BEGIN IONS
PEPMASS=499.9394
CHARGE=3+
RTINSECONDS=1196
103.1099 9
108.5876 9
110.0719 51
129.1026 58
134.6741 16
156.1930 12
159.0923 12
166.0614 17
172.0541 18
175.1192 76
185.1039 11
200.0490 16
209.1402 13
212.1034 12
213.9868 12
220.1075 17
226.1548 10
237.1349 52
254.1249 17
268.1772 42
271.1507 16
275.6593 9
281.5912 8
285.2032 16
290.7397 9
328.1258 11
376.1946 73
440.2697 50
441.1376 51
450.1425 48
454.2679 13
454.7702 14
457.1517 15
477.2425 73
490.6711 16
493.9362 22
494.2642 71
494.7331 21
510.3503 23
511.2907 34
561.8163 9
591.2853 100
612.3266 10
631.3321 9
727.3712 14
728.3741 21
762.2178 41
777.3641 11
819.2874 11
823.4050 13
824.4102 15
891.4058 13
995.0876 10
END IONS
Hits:
1. KRPKPGGWNTGGSR [secure, 99%]
Modified residues: none | Chemical formula: C64H104N24O18 | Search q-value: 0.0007 | From protein: Major prion protein (PRNP, P04156) | Observed mass: 1496.796 Da | Order not fixed by the main ion series: K1-R2, P3-K4, G11-S13
Matched peaks: 591.29 (y6), 175.12 (y1), 376.19 (y4), 477.24 (y5), 494.26 (parent-NH3³⁺), 268.18 (b2-NH3), 511.29 (b9²⁺), 510.35 (b4), 493.94 (parent-H2O³⁺), 494.73 (y10²⁺), 285.20 (b2), 454.77 (b8²⁺ iso1), 454.27 (b8²⁺), 891.41 (y9), 212.10 (PGG internal), 159.09 (imm W), 777.36 (y7), 226.15 (PK internal), 561.82 (b10²⁺)

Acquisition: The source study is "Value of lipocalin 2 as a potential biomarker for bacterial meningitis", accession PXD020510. The sample material stems from Homo sapiens. Discovery proteomics of cerebrospinal fluid from adults with bacterial meningitis, tuberculous meningitis, encephalitis or non-CNS infections, to find protein biomarkers that identify the cause of CNS infection. Candidates (lipocalin 2) were then validated by ELISA in an independent cohort. Proteins were proteolysed with trypsin. The spectra were recorded on Q Exactive HF.